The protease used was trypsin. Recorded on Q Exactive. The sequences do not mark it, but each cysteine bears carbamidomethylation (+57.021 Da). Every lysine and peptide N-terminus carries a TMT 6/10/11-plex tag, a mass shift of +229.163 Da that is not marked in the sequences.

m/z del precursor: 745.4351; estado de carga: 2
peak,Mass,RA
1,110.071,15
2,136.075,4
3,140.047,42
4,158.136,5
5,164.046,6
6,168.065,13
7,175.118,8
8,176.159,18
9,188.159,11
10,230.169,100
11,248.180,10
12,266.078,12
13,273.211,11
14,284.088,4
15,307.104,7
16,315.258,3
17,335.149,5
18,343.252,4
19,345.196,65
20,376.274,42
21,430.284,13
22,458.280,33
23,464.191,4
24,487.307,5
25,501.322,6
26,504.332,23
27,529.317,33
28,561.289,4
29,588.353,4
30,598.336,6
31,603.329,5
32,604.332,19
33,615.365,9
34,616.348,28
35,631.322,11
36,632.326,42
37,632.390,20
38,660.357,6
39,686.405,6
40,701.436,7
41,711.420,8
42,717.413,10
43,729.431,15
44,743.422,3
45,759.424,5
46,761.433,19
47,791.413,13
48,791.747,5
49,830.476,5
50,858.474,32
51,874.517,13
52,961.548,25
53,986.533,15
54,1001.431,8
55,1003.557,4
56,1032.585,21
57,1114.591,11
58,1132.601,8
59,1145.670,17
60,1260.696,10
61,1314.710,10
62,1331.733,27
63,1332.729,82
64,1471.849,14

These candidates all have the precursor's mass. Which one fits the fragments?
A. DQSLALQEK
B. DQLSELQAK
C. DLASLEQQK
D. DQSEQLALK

C fits best. How many b and y ions match? 4 for A, 4 for B, 16 for C and 4 for D.

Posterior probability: 99%
Fragment matches: y1 at 376.27; y2 at 504.33; y3 at 632.39; y4 at 761.43; y5 at 874.52; y6 at 961.55; y7 at 1032.59; y8 at 1145.67; b1 at 345.20; b2 at 458.28; b3 at 529.32; b4 at 616.35; b5 at 729.43; b6 at 858.47; b7 at 986.53; b8 at 1114.59; y2-NH3 at 487.31; y3-NH3 at 615.37; y4-H2O at 743.42; b4-H2O at 598.34; b5-H2O at 711.42; a2 at 430.28; a3 at 501.32; a4 at 588.35; a5 at 701.44; a6 at 830.48; whole tag at 230.17